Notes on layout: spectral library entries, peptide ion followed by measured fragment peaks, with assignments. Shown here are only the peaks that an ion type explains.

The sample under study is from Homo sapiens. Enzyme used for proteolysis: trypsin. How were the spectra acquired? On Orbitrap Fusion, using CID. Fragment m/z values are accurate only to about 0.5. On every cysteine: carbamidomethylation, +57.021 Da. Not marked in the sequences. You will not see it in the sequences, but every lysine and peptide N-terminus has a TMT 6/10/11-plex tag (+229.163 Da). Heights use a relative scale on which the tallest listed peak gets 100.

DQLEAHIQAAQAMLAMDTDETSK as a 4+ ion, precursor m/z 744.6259
376.3 (57.0) = y1
377.3 (7.1) = y1+i
463.2 (53.0) = y2
464.2 (7.3) = y2+i
564.3 (29.6) = y3
565.3 (7.1) = y3+i
618.4 (5.6) = b9^2
653.9 (6.0) = b10^2
675.3 (7.9) = y4-H2O
693.4 (12.5) = y4
731.1 (14.8) = y18^3
735.9 (100.0) = y11^2
753.5 (19.5) = b12^2
786.5 (5.0) = b5
790.3 (7.3) = y5-H2O
808.4 (14.3) = y5
819.0 (41.0) = b13^2
875.6 (42.9) = b14^2
911.1 (53.8) = b15^2
976.7 (30.7) = b16^2
1006.4 (5.5) = y7-H2O
1034.2 (18.9) = b17^2
1084.7 (7.4) = b18^2
Assignment confidence: secure, 99%

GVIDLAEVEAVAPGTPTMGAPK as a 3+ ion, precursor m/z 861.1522
376.2 (11.0) = y1
473.3 (34.7) = y2
474.3 (7.9) = y2+i
513.9 (12.1) = b8^2
578.5 (23.9) = b9^2
593.5 (92.6) = y10^2
601.3 (9.4) = y4
614.0 (93.3) = b10^2
628.8 (12.4) = y11^2
663.4 (85.6) = b11^2
699.4 (88.9) = b12^2
778.6 (6.4) = y14^2
817.6 (7.7) = b15-H2O^2
826.7 (46.8) = b15^2
927.5 (6.0) = b7
930.5 (46.9) = y7
931.5 (20.8) = y7+i
991.5 (6.3) = b18^2
1031.6 (10.6) = y8
1032.4 (6.3) = y8+i
1055.3 (12.8) = b20^2
1167.6 (18.0) = y10-H2O
1168.7 (7.5) = y10-H2O+i
1185.6 (100.0) = y10
1186.6 (54.7) = y10+i
1256.6 (14.7) = y11
1257.6 (10.3) = y11+i
1325.7 (25.2) = b11
1326.7 (16.7) = b11+i
1396.8 (60.4) = b12
1397.8 (44.3) = b12+i
Assignment confidence: secure, 99%

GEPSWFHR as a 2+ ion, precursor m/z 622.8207
287.1 (9.8) = b1
388.2 (21.5) = a2
416.2 (63.6) = b2
459.2 (8.1) = y3
535.8 (12.3) = b7^2
572.3 (4.8) = a4
613.9 (77.7) = precursor-H2O^2
786.3 (16.8) = b5
829.3 (100.0) = y6
830.3 (8.2) = y6+i
933.4 (45.4) = b6
1070.5 (57.5) = b7
1071.5 (4.6) = b7+i
Assignment confidence: probable, 95%

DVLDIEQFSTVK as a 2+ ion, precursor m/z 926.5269
345.1 (23.2) = b1
376.2 (44.2) = y1
444.2 (19.7) = b2
663.3 (31.0) = y4
672.4 (100.0) = b4
785.4 (33.0) = b5
810.5 (25.7) = y5
914.6 (66.1) = b6
915.5 (39.8) = b6+i
917.4 (20.7) = precursor-H2O^2
938.4 (18.5) = y6
1024.4 (36.4) = b7-H2O
1042.4 (46.2) = b7
1067.5 (48.1) = y7
1180.6 (94.8) = y8
1181.6 (22.7) = y8+i
1189.6 (23.0) = b8
1295.7 (41.9) = y9
1408.7 (26.0) = y10
1458.7 (23.7) = b11-H2O
Assignment confidence: secure, 99%